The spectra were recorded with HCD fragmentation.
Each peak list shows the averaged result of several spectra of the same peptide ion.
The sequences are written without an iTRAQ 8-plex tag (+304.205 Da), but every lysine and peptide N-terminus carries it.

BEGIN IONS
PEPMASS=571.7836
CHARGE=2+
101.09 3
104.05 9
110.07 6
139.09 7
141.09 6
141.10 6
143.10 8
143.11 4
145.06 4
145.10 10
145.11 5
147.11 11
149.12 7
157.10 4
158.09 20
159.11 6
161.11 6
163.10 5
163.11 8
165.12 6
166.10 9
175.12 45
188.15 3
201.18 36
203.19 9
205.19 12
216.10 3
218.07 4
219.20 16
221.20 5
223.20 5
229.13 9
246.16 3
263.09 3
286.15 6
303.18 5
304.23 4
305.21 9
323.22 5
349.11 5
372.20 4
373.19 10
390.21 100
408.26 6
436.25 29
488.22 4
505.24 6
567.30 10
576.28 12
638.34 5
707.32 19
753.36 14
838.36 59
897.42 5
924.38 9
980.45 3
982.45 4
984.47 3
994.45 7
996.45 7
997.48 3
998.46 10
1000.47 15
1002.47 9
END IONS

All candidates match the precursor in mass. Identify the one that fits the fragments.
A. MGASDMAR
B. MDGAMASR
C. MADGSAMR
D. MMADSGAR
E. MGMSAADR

The answer is D. Matched fragment ions of the b and y series: 5 for A, 3 for B, 3 for C, 12 for D and 3 for E.

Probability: 0.99
Fragment annotation:
y4	390.21
y1	175.12
b1	436.25
y1-NH3	158.09
y7	707.32
b4	753.36
y6	576.28
b2	567.30
y4-NH3	373.19
Imm-M	104.05
whole tag	305.21
y2-NH3	229.13
y5	505.24
y3-NH3	286.15
a1	408.26
b3	638.34
b6	897.42
y3	303.18
y5-NH3	488.22
y4-H2O	372.20
int SG	145.06
int SGA	216.10
y2	246.16